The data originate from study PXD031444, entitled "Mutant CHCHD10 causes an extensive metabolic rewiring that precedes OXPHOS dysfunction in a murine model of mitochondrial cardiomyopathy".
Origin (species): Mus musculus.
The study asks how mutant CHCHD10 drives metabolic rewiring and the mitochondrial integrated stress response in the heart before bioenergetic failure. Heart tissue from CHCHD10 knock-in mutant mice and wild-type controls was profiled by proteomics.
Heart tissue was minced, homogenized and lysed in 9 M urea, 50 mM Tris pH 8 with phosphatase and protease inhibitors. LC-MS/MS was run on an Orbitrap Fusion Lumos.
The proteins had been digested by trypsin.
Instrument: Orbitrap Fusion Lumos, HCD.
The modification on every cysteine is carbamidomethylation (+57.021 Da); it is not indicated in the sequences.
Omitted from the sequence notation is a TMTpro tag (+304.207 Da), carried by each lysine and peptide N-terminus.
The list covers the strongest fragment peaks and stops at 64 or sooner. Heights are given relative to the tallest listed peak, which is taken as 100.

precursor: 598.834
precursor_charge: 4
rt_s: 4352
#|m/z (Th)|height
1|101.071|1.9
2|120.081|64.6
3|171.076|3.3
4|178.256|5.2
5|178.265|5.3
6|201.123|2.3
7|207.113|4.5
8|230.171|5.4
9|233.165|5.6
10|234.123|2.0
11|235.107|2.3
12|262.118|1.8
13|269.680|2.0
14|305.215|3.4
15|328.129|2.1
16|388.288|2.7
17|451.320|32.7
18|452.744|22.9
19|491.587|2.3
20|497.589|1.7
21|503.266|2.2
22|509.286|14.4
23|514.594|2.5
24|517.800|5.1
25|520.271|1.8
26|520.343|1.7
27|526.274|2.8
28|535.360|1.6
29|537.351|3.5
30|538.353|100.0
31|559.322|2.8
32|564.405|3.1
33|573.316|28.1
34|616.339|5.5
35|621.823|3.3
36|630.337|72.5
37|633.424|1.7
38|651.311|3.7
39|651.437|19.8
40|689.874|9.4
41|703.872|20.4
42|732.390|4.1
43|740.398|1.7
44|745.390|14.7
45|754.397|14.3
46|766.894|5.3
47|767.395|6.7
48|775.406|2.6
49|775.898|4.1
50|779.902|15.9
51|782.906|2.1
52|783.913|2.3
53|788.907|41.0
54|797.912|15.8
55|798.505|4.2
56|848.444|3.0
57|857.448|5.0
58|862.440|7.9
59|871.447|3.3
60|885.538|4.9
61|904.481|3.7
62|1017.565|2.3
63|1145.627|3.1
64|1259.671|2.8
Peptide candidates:
1. QREADIQNFTSFISK, probability 99%
Modified residues: only the fixed ones | Formula: C94[13C]14H172N24[15N]4O32 | Matched intensity: 80% | Protein: Enoyl-CoA delta isomerase 1, mitochondrial (Eci1, P42125) | Observed mass: 2391.307 Da | Residues whose order the peaks leave open: Q1-D5
Identified fragments: imm Q at 101.071, imm F at 120.081, internal IS at 201.123, internal SF-CO at 207.113, internal NF-CO at 234.123, internal SF at 235.107, internal NF at 262.118, y2++ at 269.680, cleaved tag at 305.215, y1 at 451.320, b5++ at 452.744, b6++ at 509.286, y2-H2O at 520.343, y2 at 538.353, b7++ at 573.316, b8-NH3++ at 621.823, b8++ at 630.337, y3-H2O at 633.424, y3 at 651.437, b9++ at 703.872, b10-H2O++ at 745.390, b10++ at 754.397, b11-H2O++ at 788.907, b11++ at 797.912, y4 at 798.505, b12-H2O++ at 862.440, b12++ at 871.447, y5 at 885.538, b5 at 904.481, b6 at 1017.565, b7 at 1145.627, b8 at 1259.671